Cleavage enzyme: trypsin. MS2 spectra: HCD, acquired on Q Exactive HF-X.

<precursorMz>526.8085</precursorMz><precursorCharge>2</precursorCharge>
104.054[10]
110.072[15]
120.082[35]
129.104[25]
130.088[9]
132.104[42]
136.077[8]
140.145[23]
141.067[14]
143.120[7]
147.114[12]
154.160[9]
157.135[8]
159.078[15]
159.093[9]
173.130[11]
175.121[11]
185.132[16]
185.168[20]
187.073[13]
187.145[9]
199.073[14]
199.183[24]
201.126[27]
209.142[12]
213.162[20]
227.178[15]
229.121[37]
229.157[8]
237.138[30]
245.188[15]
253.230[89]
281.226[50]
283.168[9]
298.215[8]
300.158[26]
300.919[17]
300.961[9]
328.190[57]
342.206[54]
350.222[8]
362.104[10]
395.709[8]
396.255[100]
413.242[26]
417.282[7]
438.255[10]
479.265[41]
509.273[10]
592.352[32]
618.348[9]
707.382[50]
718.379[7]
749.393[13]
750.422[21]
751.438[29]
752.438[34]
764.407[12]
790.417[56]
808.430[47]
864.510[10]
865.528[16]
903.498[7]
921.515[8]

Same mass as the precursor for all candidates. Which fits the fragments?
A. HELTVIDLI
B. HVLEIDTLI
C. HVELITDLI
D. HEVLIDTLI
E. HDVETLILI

Answer: B
The matched b and y ions number 4 for A, 9 for B, 7 for C, 7 for D and 4 for E.

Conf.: high
Fragment ions: 110.072 = H immonium, 132.104 = y(1), 209.142 = a(2), 227.178 = y(2)-H2O, 237.138 = b(2), 245.188 = y(2), 342.206 = int VLE, 350.222 = b(3), 395.709 = b(7)-H2O++, 479.265 = b(4), 592.352 = b(5), 707.382 = b(6), 790.417 = b(7)-H2O, 808.430 = b(7), 903.498 = b(8)-H2O, 921.515 = b(8)